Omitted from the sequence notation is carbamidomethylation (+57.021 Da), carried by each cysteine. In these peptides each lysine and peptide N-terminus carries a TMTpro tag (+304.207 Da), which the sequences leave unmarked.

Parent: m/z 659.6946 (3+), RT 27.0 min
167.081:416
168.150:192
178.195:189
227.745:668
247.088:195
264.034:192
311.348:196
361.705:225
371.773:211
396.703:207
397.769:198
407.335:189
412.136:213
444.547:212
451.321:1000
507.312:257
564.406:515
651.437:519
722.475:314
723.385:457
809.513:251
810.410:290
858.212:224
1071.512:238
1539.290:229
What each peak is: y1 (451.321), b2 (507.312), y2 (564.406), y3 (651.437), y4 (722.475), b4 (723.385), y5 (809.513), b8 (1071.512)
Matches:
  TTSESSSSPSASLK (prob. 99%)
Modified residues: only the fixed ones
Chemical formula: C70[13C]14H143N17[15N]4O32
Calculated monoisotopic mass: 1976.0559 Da
Precursor error: +3.1 ppm
Matched intensity: 46%
Backbone bonds with an ion: 8 of 13
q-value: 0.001
Source protein: Integrator complex subunit 12 (INTS12, Q96CB8)
Residues: 420-433
Species: Homo sapiens
Order taken from the database: T1-T2, S3-E4

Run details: Derived from Homo sapiens. Experimental condition: material: cells. Enzyme used for proteolysis: trypsin. The spectra were recorded with HCD fragmentation.